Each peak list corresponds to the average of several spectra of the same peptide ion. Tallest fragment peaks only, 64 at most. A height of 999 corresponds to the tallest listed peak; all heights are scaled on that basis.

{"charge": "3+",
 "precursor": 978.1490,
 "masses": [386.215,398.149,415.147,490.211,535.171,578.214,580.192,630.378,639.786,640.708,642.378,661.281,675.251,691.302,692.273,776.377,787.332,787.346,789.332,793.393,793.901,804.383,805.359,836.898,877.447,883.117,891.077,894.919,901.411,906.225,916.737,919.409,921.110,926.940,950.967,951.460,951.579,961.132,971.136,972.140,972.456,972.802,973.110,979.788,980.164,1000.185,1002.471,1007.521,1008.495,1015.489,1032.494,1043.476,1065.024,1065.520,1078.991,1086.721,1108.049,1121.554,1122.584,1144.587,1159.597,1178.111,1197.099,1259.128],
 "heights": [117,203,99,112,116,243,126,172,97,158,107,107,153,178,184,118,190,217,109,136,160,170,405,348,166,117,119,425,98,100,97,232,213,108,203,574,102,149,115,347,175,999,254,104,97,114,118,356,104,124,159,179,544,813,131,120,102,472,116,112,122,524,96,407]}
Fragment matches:
mz,ion
630.378,y6
793.393,y15 2+
836.898,y16 2+ +S
950.967,y18 2+ +ID
1007.521,y19 2+ +L
1065.024,y20 2+ +N[Deamidated]
1121.554,y21 2+ +I
1178.111,y22 2+ +L
415.147,b4
578.214,b5 +Y
691.302,b6 +L
804.383,b7 +I
919.409,b8 +N[Deamidated]
1032.494,b9 +L
926.940,b17 2+
787.346,b7-NH3
901.411,b8-H2O
1015.489,b9-NH3
1078.991,b20-NH3 2+
972.140,precursor-H2O 3+
972.456,precursor-NH3 3+
793.901,y15 2+ iso1
1065.520,y20 2+ iso1
Call: DGNQYLIN[Deamidated]LIDSPGHVDFSSEVTAALR - 0.90
PTMs: deamidation on N8
Chemical formula: C128H198N34O45
Theoretical neutral mass: 2931.4250 Da
Residues the ladder does not order: D1-Q4, I10-D11, P13-D17, F18-E21, V22-R27

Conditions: The sample under study is from Zea mays. Fragment ions were generated by CID.